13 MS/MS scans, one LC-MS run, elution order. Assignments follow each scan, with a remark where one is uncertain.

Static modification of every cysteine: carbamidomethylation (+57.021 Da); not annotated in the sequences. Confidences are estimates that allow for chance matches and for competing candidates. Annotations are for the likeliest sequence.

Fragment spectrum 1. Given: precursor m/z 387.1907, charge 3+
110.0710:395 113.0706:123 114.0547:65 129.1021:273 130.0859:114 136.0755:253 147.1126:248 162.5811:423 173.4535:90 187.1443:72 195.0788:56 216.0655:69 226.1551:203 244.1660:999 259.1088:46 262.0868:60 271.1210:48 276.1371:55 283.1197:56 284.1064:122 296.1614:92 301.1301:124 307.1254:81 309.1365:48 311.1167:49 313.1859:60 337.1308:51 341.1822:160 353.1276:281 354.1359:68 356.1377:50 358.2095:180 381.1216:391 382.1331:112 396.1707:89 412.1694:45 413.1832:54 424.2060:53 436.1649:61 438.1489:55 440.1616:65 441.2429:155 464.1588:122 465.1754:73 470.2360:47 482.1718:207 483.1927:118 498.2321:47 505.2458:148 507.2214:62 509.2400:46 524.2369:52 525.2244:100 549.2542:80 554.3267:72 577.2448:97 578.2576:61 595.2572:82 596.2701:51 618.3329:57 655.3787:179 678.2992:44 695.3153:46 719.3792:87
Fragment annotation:
y2	244.1660
H immonium	110.0710
y1-H2O	129.1021
Y immonium	136.0755
y1	147.1126
y2-H2O	226.1551
y3	358.2095
y6-CH4SO	655.3787
y3-NH3	341.1822
y4	505.2458
a1	113.0706
y1-NH3	130.0859
y6	719.3792
y5	618.3329
a2	276.1371
b8-H2O++	498.2321
Proposed sequence: [Delta:H(2)C(2)]-NYHTLM[Oxidation]NPK, probability 0.80

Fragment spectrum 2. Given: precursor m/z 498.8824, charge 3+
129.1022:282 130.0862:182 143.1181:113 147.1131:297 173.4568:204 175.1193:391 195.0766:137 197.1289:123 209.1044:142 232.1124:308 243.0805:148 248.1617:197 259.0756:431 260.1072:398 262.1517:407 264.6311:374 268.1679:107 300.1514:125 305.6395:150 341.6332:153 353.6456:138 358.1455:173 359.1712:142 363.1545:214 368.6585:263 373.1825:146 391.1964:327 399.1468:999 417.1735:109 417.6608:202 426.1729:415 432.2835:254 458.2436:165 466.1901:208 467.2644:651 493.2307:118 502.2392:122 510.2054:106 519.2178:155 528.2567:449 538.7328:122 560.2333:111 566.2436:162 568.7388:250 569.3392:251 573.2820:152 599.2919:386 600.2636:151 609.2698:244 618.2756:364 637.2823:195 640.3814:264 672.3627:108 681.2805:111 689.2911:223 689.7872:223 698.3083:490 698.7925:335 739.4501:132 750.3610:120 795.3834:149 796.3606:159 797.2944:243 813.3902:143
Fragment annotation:
y4	528.2567
y2	262.1517
b2	260.1072
y1	175.1193
y5	599.2919
y4++	264.6311
y11++	618.2756
y3	391.1964
a2	232.1124
y10++	568.7388
y11-H2O++	609.2698
b7	797.2944
y12-H2O++ isotope	689.7872
y12-H2O++	689.2911
b4	458.2436
y7-NH3	796.3606
y7-H2O	795.3834
y3-H2O	373.1825
y7	813.3902
b3	359.1712
y5++	300.1514
y10-NH3++	560.2333
y9-H2O++	510.2054
Proposed sequence: VCVVADDVAHESR plus a calcium ion in place of two protons (+37.947 Da), site not determined, probability 0.90

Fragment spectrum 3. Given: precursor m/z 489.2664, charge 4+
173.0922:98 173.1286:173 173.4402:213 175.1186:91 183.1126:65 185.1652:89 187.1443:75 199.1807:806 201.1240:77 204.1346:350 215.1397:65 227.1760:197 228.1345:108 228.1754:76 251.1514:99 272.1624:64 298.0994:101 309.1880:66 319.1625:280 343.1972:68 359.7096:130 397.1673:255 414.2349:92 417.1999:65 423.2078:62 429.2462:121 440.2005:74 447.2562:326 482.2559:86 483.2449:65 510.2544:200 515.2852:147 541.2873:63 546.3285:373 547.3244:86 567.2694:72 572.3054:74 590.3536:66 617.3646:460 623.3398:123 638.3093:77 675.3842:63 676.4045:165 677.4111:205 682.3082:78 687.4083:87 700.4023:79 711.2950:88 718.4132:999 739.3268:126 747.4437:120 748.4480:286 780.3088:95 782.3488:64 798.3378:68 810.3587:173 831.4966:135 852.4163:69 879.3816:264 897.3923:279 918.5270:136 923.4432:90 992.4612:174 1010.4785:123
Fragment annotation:
y7	718.4132
a2	199.1807
y6	617.3646
y5	546.3285
y2	204.1346
y4	447.2562
y3	319.1625
internal VCH	397.1673
b10-NH3++	510.2544
b2	227.1760
internal SI-CO	173.1286
y11-NH3++	515.2852
y9	918.5270
y8	831.4966
y7++	359.7096
b5	623.3398
y4-H2O	429.2462
internal CH	298.0994
internal HL	251.1514
internal TA	173.0922
internal AVKD	414.2349
y7-H2O	700.4023
internal SI	201.1240
internal IT-CO	187.1443
y12-H2O++	572.3054
internal VKD	343.1972
y6++	309.1880
internal IT	215.1397
internal SI-H2O	183.1126
b9++	483.2449
internal ASI	272.1624
Proposed sequence: IIVCHLGN[Deamidated]GASITAVKDGK, probability 0.90
Intensity explained: 62%
Cleavages seen: 11 of 18
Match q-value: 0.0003

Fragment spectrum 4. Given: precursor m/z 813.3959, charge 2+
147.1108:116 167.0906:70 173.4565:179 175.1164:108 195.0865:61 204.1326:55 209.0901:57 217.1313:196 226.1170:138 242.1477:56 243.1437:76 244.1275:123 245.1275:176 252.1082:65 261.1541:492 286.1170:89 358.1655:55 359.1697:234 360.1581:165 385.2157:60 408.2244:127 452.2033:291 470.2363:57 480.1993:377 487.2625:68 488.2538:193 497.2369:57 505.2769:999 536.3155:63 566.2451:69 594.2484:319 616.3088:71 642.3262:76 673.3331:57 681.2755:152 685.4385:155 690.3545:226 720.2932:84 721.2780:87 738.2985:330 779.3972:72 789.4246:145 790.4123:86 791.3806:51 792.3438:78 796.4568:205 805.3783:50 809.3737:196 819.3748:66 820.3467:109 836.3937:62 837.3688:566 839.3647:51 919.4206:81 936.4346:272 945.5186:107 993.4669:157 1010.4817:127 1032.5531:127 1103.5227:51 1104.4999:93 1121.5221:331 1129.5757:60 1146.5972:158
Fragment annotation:
y4	505.2769
b8	837.3688
y2	261.1541
b4	480.1993
b11	1121.5221
b7	738.2985
b5	594.2484
a4	452.2033
b9	936.4346
internal PFN	359.1697
y6	690.3545
a8	809.3737
y4-NH3	488.2538
internal PF	245.1275
y11	1146.5972
b10	993.4669
b6	681.2755
y7	789.4246
internal QP	226.1170
y10	1032.5531
y3	408.2244
y2-NH3	244.1275
y1	147.1108
b8-NH3	820.3467
y9	945.5186
b11-NH3	1104.4999
b2	286.1170
b7-NH3	721.2780
b7-H2O	720.2932
b9-NH3	919.4206
y12++	642.3262
y2-H2O	243.1437
y5-NH3	616.3088
a5	566.2451
internal HN	252.1082
internal GH	195.0865
y11-NH3	1129.5757
y6-NH3	673.3331
b10++	497.2369
b11-H2O	1103.5227
Proposed sequence: [Formyl]-WAGHNSGVVGQPFNK, probability 0.90
Intensity explained: 77%
Cleavages seen: 13 of 14
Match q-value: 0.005

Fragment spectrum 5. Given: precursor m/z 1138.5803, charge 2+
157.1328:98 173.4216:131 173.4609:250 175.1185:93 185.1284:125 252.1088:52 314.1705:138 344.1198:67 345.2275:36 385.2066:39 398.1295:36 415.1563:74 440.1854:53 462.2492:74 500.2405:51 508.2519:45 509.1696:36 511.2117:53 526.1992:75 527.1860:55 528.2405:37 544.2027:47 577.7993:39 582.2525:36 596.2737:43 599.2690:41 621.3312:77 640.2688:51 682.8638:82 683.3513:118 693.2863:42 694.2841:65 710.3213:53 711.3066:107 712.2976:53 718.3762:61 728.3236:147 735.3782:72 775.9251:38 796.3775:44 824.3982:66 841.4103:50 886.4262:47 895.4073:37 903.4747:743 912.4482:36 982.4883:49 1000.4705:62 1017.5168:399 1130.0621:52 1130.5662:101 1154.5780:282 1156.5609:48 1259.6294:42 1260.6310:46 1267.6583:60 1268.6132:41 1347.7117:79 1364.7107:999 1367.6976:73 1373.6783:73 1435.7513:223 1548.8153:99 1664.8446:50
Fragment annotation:
y12	1364.7107
y8	903.4747
y9	1017.5168
y10	1154.5780
y13	1435.7513
b7	728.3236
b3	314.1705
b2	185.1284
b7-NH3	711.3066
p-NH3++ isotope	1130.5662
y14	1548.8153
a2	157.1328
y1	175.1185
y12++	682.8638
y5	621.3312
internal ANND	415.1563
internal PLHN	462.2492
b13	1373.6783
y6	735.3782
internal NND	344.1198
y9-NH3	1000.4705
y13++	718.3762
y11	1267.6583
b7-H2O	710.3213
internal HN	252.1088
p-NH3++	1130.0621
b8	841.4103
b12 isotope	1260.6310
y4	508.2519
b6-NH3	596.2737
b12	1259.6294
b4	385.2066
y10++	577.7993
b9-NH3	895.4073
b9	912.4482
y3	345.2275
Proposed sequence: AIEANNDLAPLHNPANLM[Dioxidation]GIR, probability 0.90
Intensity explained: 73%
Cleavages seen: 15 of 20
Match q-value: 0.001

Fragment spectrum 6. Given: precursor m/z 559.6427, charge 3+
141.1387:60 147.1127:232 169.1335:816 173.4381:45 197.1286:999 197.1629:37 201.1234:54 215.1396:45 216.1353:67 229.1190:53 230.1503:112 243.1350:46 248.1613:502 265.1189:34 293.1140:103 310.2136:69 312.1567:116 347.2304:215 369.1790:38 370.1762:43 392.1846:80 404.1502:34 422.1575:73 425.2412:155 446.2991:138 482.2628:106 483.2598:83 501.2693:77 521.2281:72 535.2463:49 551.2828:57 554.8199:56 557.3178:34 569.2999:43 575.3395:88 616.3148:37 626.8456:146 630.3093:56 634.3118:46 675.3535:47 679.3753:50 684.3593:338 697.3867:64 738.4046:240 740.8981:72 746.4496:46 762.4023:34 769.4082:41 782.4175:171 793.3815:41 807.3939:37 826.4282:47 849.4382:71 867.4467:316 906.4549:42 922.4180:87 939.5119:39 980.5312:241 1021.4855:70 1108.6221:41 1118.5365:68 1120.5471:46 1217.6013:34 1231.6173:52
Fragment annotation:
b2	197.1286
a2	169.1335
y2	248.1613
y12++	684.3593
y7	867.4467
y8	980.5312
y6	738.4046
y1	147.1127
y3	347.2304
b4	425.2412
y11++	626.8456
y4	446.2991
y2-H2O	230.1503
b5	482.2628
internal EY	293.1140
y5	575.3395
internal YEV	392.1846
internal EYE	422.1575
y13++	740.8981
internal EYEV	521.2281
y7-H2O	849.4382
b3	310.2136
internal SK	216.1353
b7	697.3867
b6-H2O	551.2828
y9++	554.8199
internal VT	201.1234
internal ID	229.1190
b11	1231.6173
b7-H2O	679.3753
y12-H2O++	675.3535
internal LE	243.1350
y4-NH3++	215.1396
b6	569.2999
y9	1108.6221
y14++	769.4082
b9	939.5119
b11++	616.3148
internal EY-CO	265.1189
Proposed sequence: [Delta:H(2)C(2)]-IGIDGSKLEYEVVTK, probability 0.85
Intensity explained: 81%
Cleavages seen: 14 of 14
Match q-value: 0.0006

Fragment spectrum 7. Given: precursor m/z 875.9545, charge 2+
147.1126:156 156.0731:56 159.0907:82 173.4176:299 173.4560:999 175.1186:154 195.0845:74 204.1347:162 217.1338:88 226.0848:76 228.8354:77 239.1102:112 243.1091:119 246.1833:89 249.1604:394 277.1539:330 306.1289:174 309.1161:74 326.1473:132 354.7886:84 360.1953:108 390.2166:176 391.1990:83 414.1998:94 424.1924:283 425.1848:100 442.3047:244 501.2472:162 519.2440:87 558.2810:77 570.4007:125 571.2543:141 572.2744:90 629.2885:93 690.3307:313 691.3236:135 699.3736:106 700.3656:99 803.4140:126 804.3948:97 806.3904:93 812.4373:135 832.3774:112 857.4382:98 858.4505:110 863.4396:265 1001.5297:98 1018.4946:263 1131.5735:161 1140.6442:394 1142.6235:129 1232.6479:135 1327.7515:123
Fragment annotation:
y10	1140.6442
a2	249.1604
b2	277.1539
b3	424.1924
y4	442.3047
y1	147.1126
internal PSAWE	571.2543
y5	570.4007
b3-CH4SO	360.1953
y2	246.1833
W immonium	159.0907
Proposed sequence: IYM[Oxidation]WPSAWEKPVVK isolated at M+1, probability 0.98
Intensity explained: 27%
Cleavages seen: 7 of 13
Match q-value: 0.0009

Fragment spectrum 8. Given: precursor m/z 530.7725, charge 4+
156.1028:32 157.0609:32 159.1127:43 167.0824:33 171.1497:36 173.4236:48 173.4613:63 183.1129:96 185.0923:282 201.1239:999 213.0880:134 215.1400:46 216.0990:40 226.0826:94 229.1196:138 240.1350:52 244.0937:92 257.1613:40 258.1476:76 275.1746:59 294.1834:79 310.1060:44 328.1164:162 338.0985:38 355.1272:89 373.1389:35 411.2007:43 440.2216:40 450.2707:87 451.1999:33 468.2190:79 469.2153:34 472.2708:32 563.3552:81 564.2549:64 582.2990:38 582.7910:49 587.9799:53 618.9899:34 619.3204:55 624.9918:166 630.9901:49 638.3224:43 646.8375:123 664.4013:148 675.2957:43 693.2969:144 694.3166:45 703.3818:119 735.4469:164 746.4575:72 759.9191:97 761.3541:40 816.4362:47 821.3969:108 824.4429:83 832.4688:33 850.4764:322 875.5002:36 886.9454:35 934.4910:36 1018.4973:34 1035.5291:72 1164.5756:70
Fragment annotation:
a2	201.1239
y5	693.2969
b2	229.1196
y10++	646.8375
y11++	703.3818
y6	821.3969
y12++	759.9191
internal ENE-H2O	355.1272
y13++	824.4429
y2-NH3	258.1476
y8	1035.5291
y9	1164.5756
y4	564.2549
y2	275.1746
y14+++	587.9799
y9++	582.7910
y15+++	630.9901
internal TL	215.1400
y5-H2O	675.2957
y10-NH3++	638.3224
y6++	411.2007
y7	934.4910
internal ENE	373.1389
y8-NH3	1018.4973
Proposed sequence: DLENELLKETLKECEQK isolated at M+1, probability 0.99
Intensity explained: 47%
Cleavages seen: 13 of 16
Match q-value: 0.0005

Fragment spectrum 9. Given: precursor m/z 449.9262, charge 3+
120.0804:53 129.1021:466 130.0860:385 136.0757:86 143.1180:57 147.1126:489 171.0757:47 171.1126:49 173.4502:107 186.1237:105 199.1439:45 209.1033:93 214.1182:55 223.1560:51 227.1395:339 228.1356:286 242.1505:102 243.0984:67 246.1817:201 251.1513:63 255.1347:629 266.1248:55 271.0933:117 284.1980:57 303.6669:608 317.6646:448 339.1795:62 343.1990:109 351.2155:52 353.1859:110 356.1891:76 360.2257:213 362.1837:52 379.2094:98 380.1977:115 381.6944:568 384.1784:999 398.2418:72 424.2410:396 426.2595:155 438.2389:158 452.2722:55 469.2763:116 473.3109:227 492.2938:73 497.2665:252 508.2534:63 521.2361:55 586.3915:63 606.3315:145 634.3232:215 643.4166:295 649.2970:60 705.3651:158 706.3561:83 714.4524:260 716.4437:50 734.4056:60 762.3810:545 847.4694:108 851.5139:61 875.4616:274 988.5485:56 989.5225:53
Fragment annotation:
b3	384.1784
b2	255.1347
b7++	381.6944
b7	762.3810
y1	147.1126
y1-H2O	129.1021
b5++	317.6646
y1-NH3	130.0860
a2	227.1395
y6	643.4166
internal LN	228.1356
b8	875.4616
y7	714.4524
b4	497.2665
y4	473.3109
b5	634.3232
y3	360.2257
y2	246.1817
b6	705.3651
b8++	438.2389
y8++	426.2595
a5	606.3315
internal ELH	380.1977
b6++	353.1859
y3-NH3	343.1990
a8	847.4694
internal NV-CO	186.1237
internal AGI	242.1505
internal LHAG	379.2094
internal HA	209.1033
internal GILN	398.2418
y5	586.3915
internal LH	251.1513
y8	851.5139
internal GIL	284.1980
internal GI-CO	143.1180
b9	988.5485
internal HAG	266.1248
internal NV	214.1182
internal ELH-H2O	362.1837
internal LH-CO	223.1560
internal GI	171.1126
Proposed sequence: [Delta:H(2)C(2)]-LDELHAGILNVK, probability 0.90
Intensity explained: 79%
Cleavages seen: 10 of 11
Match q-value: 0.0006

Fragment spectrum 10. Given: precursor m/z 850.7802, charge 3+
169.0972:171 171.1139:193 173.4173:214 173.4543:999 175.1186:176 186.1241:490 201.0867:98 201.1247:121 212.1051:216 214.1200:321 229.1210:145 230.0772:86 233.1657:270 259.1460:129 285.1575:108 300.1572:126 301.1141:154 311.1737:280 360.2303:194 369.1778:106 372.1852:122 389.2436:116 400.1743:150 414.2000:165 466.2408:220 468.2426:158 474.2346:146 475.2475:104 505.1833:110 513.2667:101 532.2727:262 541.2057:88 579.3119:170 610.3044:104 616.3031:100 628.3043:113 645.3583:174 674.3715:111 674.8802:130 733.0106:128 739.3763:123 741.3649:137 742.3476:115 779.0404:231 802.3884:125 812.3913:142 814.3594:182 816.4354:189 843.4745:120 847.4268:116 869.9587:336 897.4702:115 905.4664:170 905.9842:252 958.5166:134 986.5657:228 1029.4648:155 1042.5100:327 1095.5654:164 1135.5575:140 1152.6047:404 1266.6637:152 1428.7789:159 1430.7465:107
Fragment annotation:
y11	1152.6047
y16++	869.9587
internal PNV	311.1737
y5	532.2727
y3	360.2303
b2	171.1139
y6	645.3583
y17++	905.4664
b4	414.2000
y10	1095.5654
internal GEN	301.1141
internal PNVY	474.2346
y11-NH3	1135.5575
b7	741.3649
y9	958.5166
b3	300.1572
b6	628.3043
y4	475.2475
b5	513.2667
Proposed sequence: IGENVDIAPNVYIGHDVVIGN[Deamidated]NVK, probability 0.85; or IGENVDIAPNVYIGHDVVIGNN[Deamidated]VK, probability 0.15
Positional isomers that this scan does not fully resolve.
Intensity explained: 30%
Cleavages seen: 14 of 23
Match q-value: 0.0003

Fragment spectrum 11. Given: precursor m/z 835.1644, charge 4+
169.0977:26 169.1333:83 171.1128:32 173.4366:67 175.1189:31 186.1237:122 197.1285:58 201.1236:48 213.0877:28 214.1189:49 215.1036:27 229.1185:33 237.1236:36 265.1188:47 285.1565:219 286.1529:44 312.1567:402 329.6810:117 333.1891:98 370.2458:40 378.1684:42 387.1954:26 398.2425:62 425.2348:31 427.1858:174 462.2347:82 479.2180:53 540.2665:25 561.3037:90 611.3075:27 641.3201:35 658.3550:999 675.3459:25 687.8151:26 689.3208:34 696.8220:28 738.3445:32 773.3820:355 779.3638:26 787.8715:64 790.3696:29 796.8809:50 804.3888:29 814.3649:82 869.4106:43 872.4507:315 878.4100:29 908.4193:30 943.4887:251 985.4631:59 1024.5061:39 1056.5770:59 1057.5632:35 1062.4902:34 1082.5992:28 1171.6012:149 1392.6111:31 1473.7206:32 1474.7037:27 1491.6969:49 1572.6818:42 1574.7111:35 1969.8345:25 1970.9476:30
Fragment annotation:
y6	658.3550
internal VDP	312.1567
y7	773.3820
y8	872.4507
y9	943.4887
b3	285.1565
internal DPVD	427.1858
y11	1171.6012
y6++	329.6810
y3	333.1891
b5	561.3037
internal PV-CO	169.1333
y4	462.2347
b14-H2O++	787.8715
b4	398.2425
b17++	985.4631
y10	1056.5770
internal PV	197.1285
internal TYVD	479.2180
b14++	796.8809
b13	1491.6969
internal VT	201.1236
internal TY	265.1188
b15-H2O++	869.4106
internal YVD	378.1684
a4	370.2458
internal TY-CO	237.1236
y6-NH3	641.3201
b9	1062.4902
internal DI	229.1185
internal AV	171.1128
y1	175.1189
b7	804.3888
b15++	878.4100
internal DP	213.0877
b12++	696.8220
internal VD	215.1036
b12-H2O++	687.8151
y7++	387.1954
b6	675.3459
Proposed sequence: VGQIYNEEEKDSVTYVDPVDIAVDPVEGTR isolated at M+1, probability 0.90
Intensity explained: 82%
Cleavages seen: 20 of 29
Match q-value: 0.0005

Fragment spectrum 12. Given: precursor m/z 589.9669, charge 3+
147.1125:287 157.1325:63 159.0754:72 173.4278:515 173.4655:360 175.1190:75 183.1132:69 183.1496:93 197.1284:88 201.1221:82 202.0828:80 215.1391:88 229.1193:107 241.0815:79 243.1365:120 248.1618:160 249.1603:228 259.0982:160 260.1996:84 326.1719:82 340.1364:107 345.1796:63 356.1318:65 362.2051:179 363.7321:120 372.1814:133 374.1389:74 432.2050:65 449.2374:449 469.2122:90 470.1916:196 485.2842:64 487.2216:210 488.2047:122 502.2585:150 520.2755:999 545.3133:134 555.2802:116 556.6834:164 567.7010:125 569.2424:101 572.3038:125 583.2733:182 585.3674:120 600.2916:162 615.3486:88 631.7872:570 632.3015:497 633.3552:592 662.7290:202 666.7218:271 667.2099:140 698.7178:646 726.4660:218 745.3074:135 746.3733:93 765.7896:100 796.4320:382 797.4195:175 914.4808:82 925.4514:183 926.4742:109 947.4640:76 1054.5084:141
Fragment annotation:
y5	520.2755
y6	633.3552
y4	449.2374
y7	796.4320
y1	147.1125
b5	487.2216
b5-NH3	470.1916
y8	925.4514
b6-NH3	583.2733
y3	362.2051
b6	600.2916
y2	248.1618
y5-H2O	502.2585
y9	1054.5084
a6	572.3038
internal LE	243.1365
b2	229.1193
b5-H2O	469.2122
y6-H2O	615.3486
internal LE-CO	215.1391
a2	201.1221
internal NS	202.0828
internal AS	159.0754
y4-NH3	432.2050
y3-NH3	345.1796
Proposed sequence: IDNSGILEEYLASNTK isolated at M+1, probability 0.99
Intensity explained: 44%
Cleavages seen: 12 of 15
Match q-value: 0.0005

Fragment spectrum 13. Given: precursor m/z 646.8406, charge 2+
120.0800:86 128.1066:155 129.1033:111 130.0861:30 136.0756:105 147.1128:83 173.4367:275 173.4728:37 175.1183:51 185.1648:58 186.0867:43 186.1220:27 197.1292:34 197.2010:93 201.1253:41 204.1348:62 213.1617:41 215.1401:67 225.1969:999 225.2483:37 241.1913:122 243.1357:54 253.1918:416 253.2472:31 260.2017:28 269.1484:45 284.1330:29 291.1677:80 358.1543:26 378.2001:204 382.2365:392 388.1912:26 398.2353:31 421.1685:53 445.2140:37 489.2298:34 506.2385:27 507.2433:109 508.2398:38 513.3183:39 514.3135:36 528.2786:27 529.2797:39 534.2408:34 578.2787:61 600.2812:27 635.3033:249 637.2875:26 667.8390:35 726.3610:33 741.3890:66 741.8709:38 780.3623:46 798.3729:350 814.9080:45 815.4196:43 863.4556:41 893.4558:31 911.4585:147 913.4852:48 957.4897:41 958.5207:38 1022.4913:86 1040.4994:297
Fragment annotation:
a2	225.1969
b2	253.1918
b3	382.2365
y8	798.3729
y10	1040.4994
y7	635.3033
y4	378.2001
y9	911.4585
y1-H2O	129.1033
y5	507.2433
Y immonium	136.0756
y10-H2O	1022.4913
y1	147.1128
y3	291.1677
internal IE-CO	215.1401
y2	204.1348
y6	578.2787
internal IE	243.1357
y8-H2O	780.3623
y5-H2O	489.2298
y1-NH3	130.0861
Proposed sequence: [Delta:H(2)C(2)]-IIEIYGAESSGK, probability 0.85
Intensity explained: 65%
Cleavages seen: 10 of 11
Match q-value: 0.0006

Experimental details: Material from Fusobacterium nucleatum subsp. nucleatum ATCC 23726 was analysed. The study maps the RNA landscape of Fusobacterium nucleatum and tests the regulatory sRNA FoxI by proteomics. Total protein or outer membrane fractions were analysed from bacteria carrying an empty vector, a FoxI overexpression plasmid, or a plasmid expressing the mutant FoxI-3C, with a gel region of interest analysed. The sample: strain: ATCC 23726. Digestion of the proteins employed trypsin. Measured on Orbitrap Fusion (HCD).